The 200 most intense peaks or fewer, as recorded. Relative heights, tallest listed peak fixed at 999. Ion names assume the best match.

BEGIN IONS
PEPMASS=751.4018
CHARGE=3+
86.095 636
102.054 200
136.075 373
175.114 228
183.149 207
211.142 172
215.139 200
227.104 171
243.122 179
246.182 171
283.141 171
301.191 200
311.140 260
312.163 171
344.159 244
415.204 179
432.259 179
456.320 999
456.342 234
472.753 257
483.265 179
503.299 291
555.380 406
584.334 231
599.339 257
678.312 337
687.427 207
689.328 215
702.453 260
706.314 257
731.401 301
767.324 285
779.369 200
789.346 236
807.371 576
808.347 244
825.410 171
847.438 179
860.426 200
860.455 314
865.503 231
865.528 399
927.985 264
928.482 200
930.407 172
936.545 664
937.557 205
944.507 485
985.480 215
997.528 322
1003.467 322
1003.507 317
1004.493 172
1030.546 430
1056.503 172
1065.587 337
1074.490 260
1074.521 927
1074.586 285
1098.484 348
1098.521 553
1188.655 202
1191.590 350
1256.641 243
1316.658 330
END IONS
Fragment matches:
| m/z | ion |
|---|---|
| 246.182 | y2 |
| 456.320 | y4 |
| 555.380 | y5 |
| 702.453 | y6 |
| 865.528 | y7 |
| 936.545 | y8 |
| 1065.587 | y9 |
| 706.314 | b6 |
| 807.371 | b7 |
| 1003.467 | b9 |
| 1074.521 | b10 |
| 1316.658 | b12 |
| 789.346 | b7-H2O |
| 985.480 | b9-H2O |
| 1056.503 | b10-H2O |
| 779.369 | a7 |
| 86.095 | imm. L/I |
| 102.054 | imm. E |
| 136.075 | imm. Y |
Suggested sequence: [-17.0265]-QISQEHTPVALEAYFVPLVK (99%)
Error: -2.4 ppm
Backbone bonds with an ion: 11 of 19
Precursor neutral mass: 2251.184 Da
Residues the ladder does not order: Q1-H6, P8-V9, P17-L18, V19-K20

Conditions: Biological source: Homo sapiens. Conditions of this sample: material: induced pluripotent stem cells; strain: 32R1-P32. The proteins had been digested by trypsin. Instrument for these spectra: TripleTOF 5600.